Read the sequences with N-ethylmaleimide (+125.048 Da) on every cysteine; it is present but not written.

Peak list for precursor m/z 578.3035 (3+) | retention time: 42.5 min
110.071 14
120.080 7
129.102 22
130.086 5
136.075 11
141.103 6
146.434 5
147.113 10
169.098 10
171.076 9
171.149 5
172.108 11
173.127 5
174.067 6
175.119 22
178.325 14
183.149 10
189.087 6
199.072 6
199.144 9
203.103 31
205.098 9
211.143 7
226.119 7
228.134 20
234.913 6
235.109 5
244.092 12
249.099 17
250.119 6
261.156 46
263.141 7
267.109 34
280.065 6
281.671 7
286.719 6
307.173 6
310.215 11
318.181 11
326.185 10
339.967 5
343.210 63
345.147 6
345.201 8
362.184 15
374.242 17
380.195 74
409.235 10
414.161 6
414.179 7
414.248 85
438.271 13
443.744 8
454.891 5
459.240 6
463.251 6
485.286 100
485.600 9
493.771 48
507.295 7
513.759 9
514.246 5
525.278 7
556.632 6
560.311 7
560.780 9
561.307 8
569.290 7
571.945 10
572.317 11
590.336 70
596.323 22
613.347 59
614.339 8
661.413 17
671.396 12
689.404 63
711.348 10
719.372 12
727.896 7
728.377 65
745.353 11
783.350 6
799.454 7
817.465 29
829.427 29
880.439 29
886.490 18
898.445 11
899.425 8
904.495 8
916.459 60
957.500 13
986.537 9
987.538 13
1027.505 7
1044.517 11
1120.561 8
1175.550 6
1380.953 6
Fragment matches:
y_1 +R 175.119
y_3 +PA 343.210
y_3++ 172.108
y_4 +A 414.248
y_5 +A 485.286
y_6 +Q 613.347
y_6++ 307.173
y_7 +D 728.377
y_8 +T 829.427
y_9 +S 916.459
y_10 +Q 1044.517
b_2 +EH 267.109
b_3 +L 380.195
b_5 +PL 590.336
b_6 +V 689.404
b_6++ 345.201
b_7 +Q 817.465
b_7++ 409.235
b_8 +S 904.495
b_10 +TD 1120.561
b_10++ 560.780
y_3-NH3 326.185
y_6-NH3 596.323
y_7-NH3 711.348
y_9-H2O 898.445
y_9-NH3 899.425
y_10-NH3 1027.505
y_10-H2O++ 513.759
y_10-NH3++ 514.246
b_2-H2O 249.099
b_3-H2O 362.184
b_4-H2O 459.240
b_5-H2O 572.317
b_6-H2O 671.396
b_7-H2O 799.454
b_8-H2O 886.490
b_8-H2O++ 443.744
b_9-H2O 987.538
a_6 661.413
int AP-CO 141.103
int AP 169.098
int ST-H2O 171.076
int ST 189.087
int VQ 228.134
int DQ 244.092
int PLV 310.215
int PLVQ 438.271
immonium H 110.071
Candidate: EHLPLVQSTDQAAPAR
Confidence: 0.99
Other contenders: none in contention
PTMs: none
Monoisotopic mass: 1731.8904 Da
Precursor mass error: -1.0 ppm
Explained intensity: 68%
Bond coverage: 12 of 15
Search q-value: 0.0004
Precursor neutral mass: 1731.889 Da

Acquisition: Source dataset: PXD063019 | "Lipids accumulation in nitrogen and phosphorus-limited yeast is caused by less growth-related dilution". The study's record names Yarrowia lipolytica and Rhodotorula toruloides. The study tests whether lipid accumulation in nitrogen- or phosphorus-limited oleaginous yeasts comes from higher lipid biosynthetic flux or from less dilution by growth, using 13C-glucose tracing and quantitative proteomics in Rhodotorula toruloides and Yarrowia lipolytica. These runs are label-free, absolute-quantification proteomics of R. toruloides lysate spiked with the UPS2 standard and fractionated by reverse-phase HPLC. Sample details: strain: IFO0880; material: cells; method: label-free data-dependent acquisition, Orbitrap Fusion Lumos. Digestion enzyme: trypsin. Frag. method: HCD.